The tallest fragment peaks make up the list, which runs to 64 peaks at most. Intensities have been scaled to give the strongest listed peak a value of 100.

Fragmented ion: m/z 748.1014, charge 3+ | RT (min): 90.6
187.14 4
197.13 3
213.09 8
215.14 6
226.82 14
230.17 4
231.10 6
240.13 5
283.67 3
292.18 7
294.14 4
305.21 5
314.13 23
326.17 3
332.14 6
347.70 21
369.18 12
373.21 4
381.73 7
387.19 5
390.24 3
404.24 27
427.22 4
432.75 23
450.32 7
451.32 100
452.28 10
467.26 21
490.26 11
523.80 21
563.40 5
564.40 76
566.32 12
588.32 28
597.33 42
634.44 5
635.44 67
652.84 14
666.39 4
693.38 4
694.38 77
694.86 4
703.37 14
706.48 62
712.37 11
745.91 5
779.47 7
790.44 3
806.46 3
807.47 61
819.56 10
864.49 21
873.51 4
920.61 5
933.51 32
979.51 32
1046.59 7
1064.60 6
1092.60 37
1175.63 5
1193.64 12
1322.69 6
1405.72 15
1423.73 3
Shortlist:
* (+304.21)-FNQIGS(+27.99)LTETLAAIK(+304.21), 0.75
* (+304.21)-FNQIGSLT(+27.99)ETLAAIK(+304.21), 0.15
Matched peaks (best match): 187.14: internal LT-CO | 197.13: internal LT-H2O | 213.09: internal TE-H2O | 215.14: internal LT | 231.10: internal TE | 305.21: intact tag | 314.13: internal TET-H2O | 332.14: internal TET | 387.19: internal GS(+27.99)LT | 451.32: y1 | 452.28: b1 | 564.40: y2 | 566.32: b2 | 635.44: y3 | 666.39: a3 | 694.38: b3 | 706.48: y4 | 779.47: a4 | 790.44: b4-NH3 | 807.47: b4 | 819.56: y5 | 864.49: b5 | 920.61: y6 | 979.51: b6 | 1064.60: a7 | 1092.60: b7 | 1175.63: b8-H2O | 1193.64: b8 | 1322.69: b9 | 1405.72: b10-H2O | 1423.73: b10

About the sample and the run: Digestion: trypsin. The experiment used Orbitrap Fusion Lumos as its mass spectrometer.